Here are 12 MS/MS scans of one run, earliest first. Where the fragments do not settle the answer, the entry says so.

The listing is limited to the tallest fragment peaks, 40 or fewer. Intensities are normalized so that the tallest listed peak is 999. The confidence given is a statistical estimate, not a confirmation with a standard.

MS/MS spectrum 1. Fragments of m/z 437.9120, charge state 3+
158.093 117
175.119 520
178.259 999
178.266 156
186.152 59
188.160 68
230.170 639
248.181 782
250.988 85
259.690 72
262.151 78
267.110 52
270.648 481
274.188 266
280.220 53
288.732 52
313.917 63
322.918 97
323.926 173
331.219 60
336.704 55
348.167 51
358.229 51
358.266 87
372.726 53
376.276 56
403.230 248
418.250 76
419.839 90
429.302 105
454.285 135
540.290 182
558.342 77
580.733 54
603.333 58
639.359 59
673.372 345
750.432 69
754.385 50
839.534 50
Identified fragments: 175.119 y(1), 274.188 y(2), 403.230 y(3), 540.290 y(4), 270.648 y(4)^2, 639.359 y(5), 754.385 y(6), 429.302 b(2), 558.342 b(3), 673.372 b(4), 158.093 y(1)-NH3, 230.170 cleaved tag
Peptide call: K(+229.16)AEDVHEVR, 0.85 / (+229.16)-KAEDVHEVR, 0.10
Localization is not certain.
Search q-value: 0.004
Order taken from the database: K1-A2

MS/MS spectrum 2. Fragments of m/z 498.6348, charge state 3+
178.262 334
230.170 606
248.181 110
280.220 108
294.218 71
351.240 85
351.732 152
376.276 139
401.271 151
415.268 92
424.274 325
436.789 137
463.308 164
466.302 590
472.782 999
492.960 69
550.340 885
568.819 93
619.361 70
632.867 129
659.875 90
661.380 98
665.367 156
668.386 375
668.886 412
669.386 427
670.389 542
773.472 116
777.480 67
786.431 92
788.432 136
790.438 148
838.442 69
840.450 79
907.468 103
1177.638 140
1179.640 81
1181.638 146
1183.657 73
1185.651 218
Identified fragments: 376.276 y(1), 463.308 y(2), 550.340 y(3), 665.367 y(4), 907.468 y(6), 294.218 b(1)^2, 351.240 b(2)^2, 415.268 b(3)^2, 472.782 b(4)^2, 492.960 precursor-NH3^3, 230.170 cleaved tag
Peptide call: (+229.16)-K(+229.16)NQN(+0.98)SSK(+229.16), 0.99
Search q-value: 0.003
Order taken from the database: none

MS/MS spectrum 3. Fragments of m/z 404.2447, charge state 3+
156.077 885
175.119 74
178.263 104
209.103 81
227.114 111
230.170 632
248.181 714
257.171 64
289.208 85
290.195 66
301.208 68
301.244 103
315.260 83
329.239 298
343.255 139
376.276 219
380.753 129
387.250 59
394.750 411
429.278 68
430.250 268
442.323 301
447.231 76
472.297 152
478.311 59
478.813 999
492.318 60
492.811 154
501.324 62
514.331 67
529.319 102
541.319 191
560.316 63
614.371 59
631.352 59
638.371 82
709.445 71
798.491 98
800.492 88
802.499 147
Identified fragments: 175.119 y(1), 447.231 y(4), 560.316 y(5), 631.352 y(6), 329.239 b(1), 442.323 b(2), 290.195 b(3)^2, 301.244 a(1), 230.170 cleaved tag
Peptide call: (+229.16)-VIHAIANSR isolated at M+1, 0.65

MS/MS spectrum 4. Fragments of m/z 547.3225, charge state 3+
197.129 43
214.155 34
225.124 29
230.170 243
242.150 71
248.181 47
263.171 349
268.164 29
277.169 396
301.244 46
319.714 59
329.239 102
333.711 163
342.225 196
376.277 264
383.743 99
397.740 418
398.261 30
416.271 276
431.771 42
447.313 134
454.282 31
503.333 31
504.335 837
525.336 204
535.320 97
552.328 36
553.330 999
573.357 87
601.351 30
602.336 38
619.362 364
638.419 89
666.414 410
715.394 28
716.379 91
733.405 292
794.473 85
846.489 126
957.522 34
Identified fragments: 376.277 y(1), 447.313 y(2), 504.335 y(3), 619.362 y(4), 733.405 y(5), 846.489 y(6), 329.239 b(1), 416.271 b(2), 553.330 b(3), 277.169 b(3)^2, 666.414 b(4), 333.711 b(4)^2, 794.473 b(5), 397.740 b(5)^2, 454.282 b(6)^2, 601.351 y(4)-H2O, 602.336 y(4)-NH3, 716.379 y(5)-NH3, 957.522 y(7)-NH3, 398.261 b(2)-H2O, 535.320 b(3)-H2O, 268.164 b(3)-H2O^2, 301.244 a(1), 525.336 a(3), 638.419 a(4), 214.155 LQ-CO internal, 242.150 LQ internal, 230.170 cleaved tag
Peptide call: (+229.16)-VSHLQLNN(+0.98)GAK(+229.16), 0.99
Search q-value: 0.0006
From protein: aldose reductase (Akr1b1, G3HH30)
Order taken from the database: none

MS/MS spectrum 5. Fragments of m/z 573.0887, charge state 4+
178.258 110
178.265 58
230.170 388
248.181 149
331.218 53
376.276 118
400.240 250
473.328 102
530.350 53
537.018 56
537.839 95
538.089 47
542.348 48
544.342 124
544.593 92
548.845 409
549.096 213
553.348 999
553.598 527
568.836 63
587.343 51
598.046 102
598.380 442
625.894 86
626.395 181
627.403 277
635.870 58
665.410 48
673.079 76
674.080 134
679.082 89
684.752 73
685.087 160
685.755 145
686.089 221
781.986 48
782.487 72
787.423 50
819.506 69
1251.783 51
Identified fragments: 376.276 y(1), 473.328 y(2), 530.350 y(3), 627.403 y(4), 625.894 y(10)^2, 598.046 y(13)^3, 331.218 b(1), 400.240 b(2)-H3PO4, 568.836 precursor-NH3^4, 230.170 cleaved tag
Peptide call: (+229.16)-TS(+79.97)PSK(+229.16)PVSALRPGPK(+229.16), 0.90 / (+229.16)-TSPS(+79.97)K(+229.16)PVSALRPGPK(+229.16), 0.05
Localization is not certain.
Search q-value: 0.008
Order taken from the database: P3-K5, P6-R11

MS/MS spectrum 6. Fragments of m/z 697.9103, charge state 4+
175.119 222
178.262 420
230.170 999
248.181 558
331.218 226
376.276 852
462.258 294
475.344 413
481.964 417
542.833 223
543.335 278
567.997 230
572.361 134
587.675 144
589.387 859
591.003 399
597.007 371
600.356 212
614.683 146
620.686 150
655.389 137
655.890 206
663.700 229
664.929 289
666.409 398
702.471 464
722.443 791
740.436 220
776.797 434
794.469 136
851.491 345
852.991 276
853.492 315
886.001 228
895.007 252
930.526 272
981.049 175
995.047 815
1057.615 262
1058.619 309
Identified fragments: 376.276 y(1), 475.344 y(2), 589.387 y(3), 702.471 y(4), 664.929 b(6)^2, 572.361 y(3)-NH3, 886.001 b(11)-NH3^2, 230.170 cleaved tag
Peptide call: (+229.16)-K(+229.16)K(+229.16)SPAENGSNSAEVLNVK(+229.16), 0.80

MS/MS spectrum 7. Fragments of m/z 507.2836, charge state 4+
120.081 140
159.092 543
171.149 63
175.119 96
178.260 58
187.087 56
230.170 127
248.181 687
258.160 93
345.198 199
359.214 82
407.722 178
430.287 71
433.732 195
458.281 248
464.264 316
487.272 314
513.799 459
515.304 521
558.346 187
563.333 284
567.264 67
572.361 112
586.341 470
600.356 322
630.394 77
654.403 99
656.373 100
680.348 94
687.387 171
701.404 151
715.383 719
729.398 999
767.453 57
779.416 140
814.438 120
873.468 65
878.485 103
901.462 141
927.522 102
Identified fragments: 175.119 y(1), 359.214 b(1), 487.272 b(2), 600.356 b(3), 729.398 b(4), 433.732 b(5)^2, 572.361 a(3), 701.404 a(4), 230.170 cleaved tag
Peptide call: (+229.16)-EQLEHRERSLQ(+0.98)TLR isolated at M+1, 0.55 / (+229.16)-EQLEHRERSLQTLR isolated at M+2, 0.35
The 1 Da shift has two readings: isotope or deamidation.

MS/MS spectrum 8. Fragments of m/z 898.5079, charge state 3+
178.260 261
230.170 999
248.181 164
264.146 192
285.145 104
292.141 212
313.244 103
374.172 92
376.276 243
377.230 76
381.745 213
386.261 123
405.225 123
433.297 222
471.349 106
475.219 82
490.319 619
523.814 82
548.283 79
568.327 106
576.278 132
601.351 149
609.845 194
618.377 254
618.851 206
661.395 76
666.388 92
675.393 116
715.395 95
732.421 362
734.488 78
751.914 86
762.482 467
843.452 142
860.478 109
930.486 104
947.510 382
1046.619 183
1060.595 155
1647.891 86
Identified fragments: 376.276 y(1), 433.297 y(2), 490.319 y(3), 618.377 y(4), 732.421 y(5), 860.478 y(6), 947.510 y(7), 1060.595 y(8), 1647.891 y(13), 1046.619 b(7), 523.814 b(7)^2, 601.351 y(4)-NH3, 715.395 y(5)-NH3, 843.452 y(6)-NH3, 930.486 y(7)-NH3, 751.914 b(11)-H2O^2, 292.141 PGH internal, 374.172 PFE internal, 405.225 LPGH internal, 475.219 PFET internal, 230.170 cleaved tag
Peptide call: (+229.16)-ALPGHLK(+100.02)PFETLLSQNQGGK(+229.16), 0.40

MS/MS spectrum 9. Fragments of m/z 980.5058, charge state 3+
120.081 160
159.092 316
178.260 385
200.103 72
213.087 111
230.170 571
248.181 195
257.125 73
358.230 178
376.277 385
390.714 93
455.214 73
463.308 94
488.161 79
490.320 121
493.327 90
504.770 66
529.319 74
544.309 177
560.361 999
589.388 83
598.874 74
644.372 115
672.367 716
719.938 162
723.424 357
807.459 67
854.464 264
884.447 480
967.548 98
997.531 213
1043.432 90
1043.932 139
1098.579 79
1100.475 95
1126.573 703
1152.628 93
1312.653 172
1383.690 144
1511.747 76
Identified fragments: 376.277 y(1), 463.308 y(2), 560.361 y(3), 723.424 y(4), 854.464 y(5), 967.548 y(6), 1152.628 y(9), 358.230 b(1), 544.309 b(2), 672.367 b(3), 884.447 b(5), 997.531 b(6), 1126.573 b(7), 1312.653 b(8), 1383.690 b(9), 1511.747 b(10), 644.372 a(3), 1098.579 a(7), 200.103 AQ internal, 213.087 PD internal, 257.125 QQ internal, 455.214 PDIE internal, 120.081 F immonium, 159.092 W immonium, 230.170 cleaved tag
Peptide call: (+229.16)-QWQPDIEWAQQFGGAIMYPSK(+229.16) isolated at M+1, 0.99
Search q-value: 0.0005
Order taken from the database: P4-D5, Q11-F12, G13-A15

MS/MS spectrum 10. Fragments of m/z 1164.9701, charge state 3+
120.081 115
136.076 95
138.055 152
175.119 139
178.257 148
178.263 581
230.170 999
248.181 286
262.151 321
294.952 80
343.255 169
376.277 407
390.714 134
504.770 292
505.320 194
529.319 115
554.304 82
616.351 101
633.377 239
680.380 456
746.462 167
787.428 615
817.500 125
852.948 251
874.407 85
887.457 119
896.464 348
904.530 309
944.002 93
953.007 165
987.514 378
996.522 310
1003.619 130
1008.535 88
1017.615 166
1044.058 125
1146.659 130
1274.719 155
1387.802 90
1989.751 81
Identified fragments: 376.277 y(1), 505.320 y(2), 633.377 y(3), 746.462 y(4), 817.500 y(5), 904.530 y(6), 1017.615 y(7), 1146.659 y(8), 1274.719 y(9), 1387.802 y(10), 343.255 b(1), 1003.619 b(5), 680.380 b(9)^2, 787.428 b(11)^2, 852.948 b(12)^2, 896.464 b(13)^2, 953.007 b(14)^2, 996.522 b(15)^2, 616.351 y(3)-NH3, 887.457 b(13)-H2O^2, 944.002 b(14)-H2O^2, 987.514 b(15)-H2O^2, 1044.058 b(16)-H2O^2, 230.170 cleaved tag
Peptide call: (+229.16)-LESSK(+229.16)PSGDVDMSLSLLQEISALQEK(+229.16) isolated at M+1, 0.90
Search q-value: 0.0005
Order taken from the database: E2-K5, P6-D9, V10-D11

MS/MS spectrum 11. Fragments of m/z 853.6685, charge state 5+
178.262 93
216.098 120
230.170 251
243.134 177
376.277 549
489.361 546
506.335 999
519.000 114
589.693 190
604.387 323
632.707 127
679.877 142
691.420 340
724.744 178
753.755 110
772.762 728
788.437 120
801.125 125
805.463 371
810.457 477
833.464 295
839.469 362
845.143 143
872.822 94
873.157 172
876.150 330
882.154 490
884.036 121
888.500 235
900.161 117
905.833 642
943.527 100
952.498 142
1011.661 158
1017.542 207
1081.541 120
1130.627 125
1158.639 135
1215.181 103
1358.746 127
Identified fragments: 376.277 y(1), 489.361 y(2), 604.387 y(3), 691.420 y(4), 805.463 y(5), 952.498 y(6), 1081.541 y(7), 1011.661 b(5), 506.335 b(5)^2, 519.000 b(8)^3, 884.036 b(10)^2, 589.693 b(10)^3, 632.707 b(11)^3, 724.744 b(13)^3, 753.755 b(14)^3, 1158.639 b(15)^2, 772.762 b(15)^3, 1215.181 b(16)^2, 810.457 b(16)^3, 839.469 b(17)^3, 882.154 b(18)^3, 905.833 b(19)^3, 943.527 b(20)^3, 788.437 y(5)-NH3, 888.500 y(6)-CH4SO, 1017.542 y(7)-CH4SO, 1130.627 y(8)-CH4SO, 216.098 SQ internal, 243.134 LE internal, 230.170 cleaved tag
Peptide call: (+229.16)-IVK(+229.16)PN(+0.98)GEK(+229.16)PDEFESGISQALLELEM(+15.99)NSDLK(+229.16), 0.95
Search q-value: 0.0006
Order taken from the database: I1-N5, G6-K8, P9-D10, F12-E13, L21-L23

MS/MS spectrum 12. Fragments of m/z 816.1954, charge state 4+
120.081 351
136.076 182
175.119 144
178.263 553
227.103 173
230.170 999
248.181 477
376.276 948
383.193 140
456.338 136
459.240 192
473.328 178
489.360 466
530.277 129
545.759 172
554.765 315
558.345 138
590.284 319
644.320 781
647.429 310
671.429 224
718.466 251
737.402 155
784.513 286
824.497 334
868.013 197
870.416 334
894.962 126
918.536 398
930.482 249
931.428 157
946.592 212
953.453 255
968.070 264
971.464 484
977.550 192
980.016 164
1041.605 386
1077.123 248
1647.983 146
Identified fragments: 376.276 y(1), 489.360 y(2), 558.345 b(3), 671.429 b(4), 784.513 b(5), 230.170 cleaved tag
Peptide call: (+229.16)-TNILLLGDSMGDLTM(+15.99)ADGVPGVQN(+0.98)ILK(+229.16) isolated at M+1, 0.40 / (+229.16)-TNILLLGDSMGDLTM(+15.99)ADGVPGVQ(+0.98)NILK(+229.16) isolated at M+1, 0.15 / (+229.16)-LNTLEK(+229.16)SSPTHRATAPQTQHVSPM(+15.99)R, 0.10

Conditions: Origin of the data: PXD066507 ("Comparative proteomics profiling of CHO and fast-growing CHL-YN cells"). Source organism: Cricetulus griseus. Conditions of this sample: tmt channels: CHO-K1-IgG cells, CHL-YN-IgG cells, lung tissue (triplicates); fraction: 12. Protein digestion was performed with trypsin. Precursors were fragmented using HCD; instrument: Orbitrap Fusion Lumos.